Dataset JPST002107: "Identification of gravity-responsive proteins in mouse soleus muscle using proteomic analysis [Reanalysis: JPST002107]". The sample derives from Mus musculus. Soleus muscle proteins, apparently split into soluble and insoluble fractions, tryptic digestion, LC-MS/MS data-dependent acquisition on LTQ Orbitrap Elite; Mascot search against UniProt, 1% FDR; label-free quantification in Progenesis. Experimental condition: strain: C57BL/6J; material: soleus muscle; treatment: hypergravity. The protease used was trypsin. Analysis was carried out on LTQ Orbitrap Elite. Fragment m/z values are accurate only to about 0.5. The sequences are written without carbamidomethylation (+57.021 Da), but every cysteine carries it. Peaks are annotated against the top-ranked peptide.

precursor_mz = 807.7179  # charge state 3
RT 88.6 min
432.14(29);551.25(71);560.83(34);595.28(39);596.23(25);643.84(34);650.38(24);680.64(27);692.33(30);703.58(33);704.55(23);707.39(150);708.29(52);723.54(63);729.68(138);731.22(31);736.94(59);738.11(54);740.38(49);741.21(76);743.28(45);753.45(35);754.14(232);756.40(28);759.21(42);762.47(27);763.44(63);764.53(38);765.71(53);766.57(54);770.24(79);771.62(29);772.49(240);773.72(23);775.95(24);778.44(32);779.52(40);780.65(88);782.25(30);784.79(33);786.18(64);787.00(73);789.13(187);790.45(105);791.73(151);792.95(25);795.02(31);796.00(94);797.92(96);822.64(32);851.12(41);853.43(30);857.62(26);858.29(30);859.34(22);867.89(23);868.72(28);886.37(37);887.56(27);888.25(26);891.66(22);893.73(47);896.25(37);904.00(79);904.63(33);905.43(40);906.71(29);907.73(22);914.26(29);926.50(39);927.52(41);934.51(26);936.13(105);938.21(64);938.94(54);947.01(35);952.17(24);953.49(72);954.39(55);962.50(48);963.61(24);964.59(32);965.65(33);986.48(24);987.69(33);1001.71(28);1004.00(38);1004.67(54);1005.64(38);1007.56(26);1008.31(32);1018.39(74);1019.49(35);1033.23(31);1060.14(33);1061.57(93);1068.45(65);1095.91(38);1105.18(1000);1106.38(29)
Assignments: no ion series assigned
Sequences that fit: not identified
Neutral mass: 2420.132 Da